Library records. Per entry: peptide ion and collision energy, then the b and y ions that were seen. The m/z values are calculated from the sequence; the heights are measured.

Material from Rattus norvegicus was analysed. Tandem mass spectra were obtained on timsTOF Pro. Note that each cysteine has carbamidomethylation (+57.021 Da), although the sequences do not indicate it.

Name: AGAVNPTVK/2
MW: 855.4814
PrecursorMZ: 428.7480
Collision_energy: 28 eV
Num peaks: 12
200.103 80 b3
246.181 207 y2
299.171 89 b4
347.229 189 y3
413.214 40 b5
444.282 619 y4
558.325 999 y5
611.315 32 b7
657.393 293 y6
710.383 14 b8
728.430 361 y7
785.452 629 y8

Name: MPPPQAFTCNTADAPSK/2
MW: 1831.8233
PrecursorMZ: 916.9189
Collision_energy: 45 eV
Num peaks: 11
234.145 95 y2
331.198 494 y3
402.235 873 y4
517.262 494 y5
689.346 999 y7
769.370 568 b7
803.389 652 y8
1064.468 589 y10
1211.536 631 y11
1282.573 116 y12
1604.737 473 y15

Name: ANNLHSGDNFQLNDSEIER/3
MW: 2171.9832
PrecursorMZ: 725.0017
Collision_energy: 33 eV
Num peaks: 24
300.130 160 b3
304.162 116 y2
417.246 844 y3
431.699 524 y7 2+
488.241 657 y8 2+
535.736 513 b10 2+
546.288 409 y4
550.273 370 b5
552.270 607 y9 2+
599.765 326 b11 2+
625.804 486 y10 2+
633.320 298 y5
637.305 409 b6
656.307 778 b12 2+
748.347 872 y6
809.354 320 b8
862.390 999 y7
878.880 364 b16 2+
923.397 221 b9
935.422 281 b17 2+
975.474 767 y8
1070.465 337 b10
1103.533 248 y9
1198.524 331 b11

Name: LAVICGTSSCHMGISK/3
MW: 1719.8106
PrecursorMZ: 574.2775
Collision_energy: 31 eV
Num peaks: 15
234.145 159 y2
284.197 488 b3
404.250 253 y4
535.291 699 y5
582.760 405 y11 2+
662.776 999 y12 2+
672.350 288 y6
719.318 552 y13 2+
768.852 441 y14 2+
804.371 617 y15 2+
919.412 135 y8
1006.444 447 y9
1107.492 247 y10
1164.514 323 y11
1324.544 147 y12

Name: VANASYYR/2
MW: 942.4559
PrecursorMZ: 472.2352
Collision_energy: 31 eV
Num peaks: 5
501.246 999 y3
588.278 943 y4
659.315 638 y5
773.358 749 y6
844.395 684 y7

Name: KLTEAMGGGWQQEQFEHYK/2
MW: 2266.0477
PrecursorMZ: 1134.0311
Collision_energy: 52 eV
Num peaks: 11
343.234 722 b3
447.235 742 y3
472.277 594 b4
543.314 544 b5
674.354 772 b6
723.346 722 y5
731.376 653 b7
788.397 336 b8
851.405 999 y6
980.447 99 y7
1236.564 89 y9

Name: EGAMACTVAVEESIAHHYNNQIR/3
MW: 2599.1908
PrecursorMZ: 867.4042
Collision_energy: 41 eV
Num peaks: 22
258.108 553 b3
389.149 921 b4
460.186 398 b5
620.217 592 b6
644.347 495 y5
721.264 650 b7
741.366 708 y12 2+
805.887 398 y13 2+
807.411 718 y6
820.333 340 b8
855.421 592 y14 2+
890.940 417 y15 2+
891.370 592 b9
897.401 999 b17 2+
940.474 640 y16 2+
944.470 592 y7
990.998 601 y17 2+
1071.013 708 y18 2+
1081.529 291 y8
1106.532 776 y19 2+
1172.052 659 y20 2+
1213.547 621 b22 2+

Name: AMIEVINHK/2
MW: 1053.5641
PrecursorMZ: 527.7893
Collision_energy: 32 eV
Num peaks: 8
284.172 229 y2
398.215 293 y3
445.212 669 b4
511.299 742 y4
610.367 614 y5
657.364 678 b6
739.410 550 y6
852.494 999 y7